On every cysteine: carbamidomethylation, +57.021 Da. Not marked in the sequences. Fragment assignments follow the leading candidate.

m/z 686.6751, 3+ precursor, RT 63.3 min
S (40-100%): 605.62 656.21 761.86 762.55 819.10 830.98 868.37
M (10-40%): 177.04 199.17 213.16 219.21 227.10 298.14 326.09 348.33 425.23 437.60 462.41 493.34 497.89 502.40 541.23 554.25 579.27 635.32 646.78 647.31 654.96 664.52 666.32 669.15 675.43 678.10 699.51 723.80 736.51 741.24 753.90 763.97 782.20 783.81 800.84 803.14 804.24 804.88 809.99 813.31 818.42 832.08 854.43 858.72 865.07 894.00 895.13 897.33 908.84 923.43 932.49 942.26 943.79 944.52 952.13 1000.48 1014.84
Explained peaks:
656.21	b12(2+)
868.37	b16(2+)
761.86	b14(2+)
605.62	b11(2+)
818.42	b15(2+)
541.23	b10(2+)
497.89	b9(2+)
177.04	y2
462.41	b8(2+)
348.33	b6(2+)
923.43	b8
First choice: RGIHCAIDASQTPDIVFAS (confidence 99%)
Formula: C88H140N26O29S | Calculated mass: 2057.0000 Da | Taxon: Mus musculus

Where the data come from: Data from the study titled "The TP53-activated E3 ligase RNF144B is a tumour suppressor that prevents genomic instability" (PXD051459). Derived from Mus musculus. Protease used: trypsin. Instrument = Orbitrap Eclipse; fragmentation = HCD. Expect fragment mass errors of up to 0.5 m/z.